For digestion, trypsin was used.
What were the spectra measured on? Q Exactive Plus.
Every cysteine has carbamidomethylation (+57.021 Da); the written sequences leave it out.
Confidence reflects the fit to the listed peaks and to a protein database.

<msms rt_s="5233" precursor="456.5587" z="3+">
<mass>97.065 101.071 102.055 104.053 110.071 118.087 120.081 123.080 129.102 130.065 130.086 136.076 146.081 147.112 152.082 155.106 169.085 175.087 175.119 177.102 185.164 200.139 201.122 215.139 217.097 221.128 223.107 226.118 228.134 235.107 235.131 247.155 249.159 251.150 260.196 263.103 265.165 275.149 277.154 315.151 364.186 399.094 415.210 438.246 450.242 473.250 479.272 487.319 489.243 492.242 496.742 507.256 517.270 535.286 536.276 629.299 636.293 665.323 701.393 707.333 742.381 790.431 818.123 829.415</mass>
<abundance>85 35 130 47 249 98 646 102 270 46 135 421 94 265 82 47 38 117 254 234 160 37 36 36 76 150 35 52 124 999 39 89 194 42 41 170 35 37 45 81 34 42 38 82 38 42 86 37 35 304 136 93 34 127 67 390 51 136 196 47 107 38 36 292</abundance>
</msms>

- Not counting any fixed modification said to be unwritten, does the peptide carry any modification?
  None.

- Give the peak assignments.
  175.12: y(1)+ +R
492.24: y(4)+ +STE
629.30: y(5)+ +H
315.15: y(5)++
742.38: y(6)+ +L
829.42: y(7)+ +S
415.21: y(7)++
496.74: y(8)++ +Y
263.10: b(2)+ +DF
235.11: a(2)+
201.12: int(SL)
249.16: int(IY-CO)
251.15: int(LH)
277.15: int(IY)
364.19: int(IYS)
102.06: imm E
110.07: imm H
120.08: imm F
136.08: imm Y

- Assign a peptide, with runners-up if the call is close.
  DFIYSLHSTER (99%)

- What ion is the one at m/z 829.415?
  Assignment for m/z 829.415: y(7)+, i.e. the last 7 residues (SLHSTER), charge 1+.

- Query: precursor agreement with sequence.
  Against the calculated m/z of 456.5579, the error is +1.9 ppm.